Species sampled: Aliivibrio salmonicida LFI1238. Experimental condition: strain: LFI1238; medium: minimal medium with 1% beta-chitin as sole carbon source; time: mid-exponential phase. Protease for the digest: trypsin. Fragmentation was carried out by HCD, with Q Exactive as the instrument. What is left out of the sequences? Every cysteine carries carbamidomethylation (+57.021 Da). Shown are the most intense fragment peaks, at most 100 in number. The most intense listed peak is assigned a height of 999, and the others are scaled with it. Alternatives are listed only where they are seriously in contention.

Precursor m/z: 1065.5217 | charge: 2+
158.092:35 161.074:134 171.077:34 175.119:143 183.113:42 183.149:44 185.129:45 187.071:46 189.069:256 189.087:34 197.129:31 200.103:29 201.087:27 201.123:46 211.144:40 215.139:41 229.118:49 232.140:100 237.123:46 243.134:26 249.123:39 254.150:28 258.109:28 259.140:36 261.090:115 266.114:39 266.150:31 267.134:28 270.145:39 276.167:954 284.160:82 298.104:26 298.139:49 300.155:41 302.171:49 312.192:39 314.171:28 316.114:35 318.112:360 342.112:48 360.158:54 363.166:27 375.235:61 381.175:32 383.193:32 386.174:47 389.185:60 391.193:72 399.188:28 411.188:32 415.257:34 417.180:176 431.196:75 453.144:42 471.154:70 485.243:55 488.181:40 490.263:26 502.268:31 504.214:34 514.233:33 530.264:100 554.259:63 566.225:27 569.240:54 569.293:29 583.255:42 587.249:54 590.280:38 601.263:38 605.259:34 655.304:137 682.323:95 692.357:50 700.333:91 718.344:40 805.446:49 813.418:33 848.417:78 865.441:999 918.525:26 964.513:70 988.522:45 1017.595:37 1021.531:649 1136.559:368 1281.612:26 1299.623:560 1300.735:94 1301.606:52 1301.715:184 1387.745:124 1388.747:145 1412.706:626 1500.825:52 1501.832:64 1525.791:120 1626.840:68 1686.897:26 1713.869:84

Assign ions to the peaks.
175.119,y1
276.167,y2
391.193,y3
554.259,y4
655.304,y5
865.441,y7
964.513,y8
1021.531,y9
1136.559,y10
1299.623,y11
1412.706,y12
1525.791,y13
1626.840,y14
1713.869,y15
189.069,b2
318.112,b3
417.180,b4
504.214,b5
605.259,b6
718.344,b7
158.092,y1-17
259.140,y2-17
848.417,y7-17
502.268,y9-18(2+)
1281.612,y11-18
587.249,b6-18
700.333,b7-18
813.418,b8-18
161.074,a2
389.185,a4
171.077,internal ST-18
183.149,internal PI-28
189.087,internal ST
197.129,internal VP
201.123,internal EV-28
211.144,internal PI
215.139,internal TI
229.118,internal EV
254.150,internal GVP
261.090,internal ME
284.160,internal STI-18
302.171,internal STI
312.192,internal PIT
360.158,internal MEV
415.257,internal STIL
590.280,internal PITYD

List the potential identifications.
{"GMEVSTILYDGVPITYDTR": "99%"}

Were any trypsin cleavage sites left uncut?
None.

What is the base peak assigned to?
At m/z 865.441: y7, corresponding to the last 7 residues (PITYDTR), charge 1+.

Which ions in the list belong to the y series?
y1, y2, y3, y4, y5, y7, y8, y9, y10, y11, y12, y13, y14 and y15.

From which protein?
TonB-dependent iron-siderophore receptor (VSAL_I0137, B6EP95), residues 118 to 136.